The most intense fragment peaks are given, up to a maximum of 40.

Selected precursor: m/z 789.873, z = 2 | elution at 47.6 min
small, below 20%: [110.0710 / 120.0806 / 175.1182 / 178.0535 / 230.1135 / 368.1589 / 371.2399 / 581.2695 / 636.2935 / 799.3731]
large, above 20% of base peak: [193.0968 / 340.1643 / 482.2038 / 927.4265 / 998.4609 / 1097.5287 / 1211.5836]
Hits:
  [+57.0215]-YFNVAGAYGAFGER, 0.35
Fragment assignments: 120.0806 [imm. F], 175.1182 [y1], 193.0968 [a1], 340.1643 [a2], 368.1589 [b2], 482.2038 [b3], 581.2695 [b4], 799.3731 [y7], 927.4265 [y9], 998.4609 [y10], 1097.5287 [y11], 1211.5836 [y12]

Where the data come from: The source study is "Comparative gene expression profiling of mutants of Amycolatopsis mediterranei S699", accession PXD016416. The sample is from Amycolatopsis mediterranei S699. The sample: material: cells. Enzyme used for proteolysis: trypsin. The instrument was Q Exactive.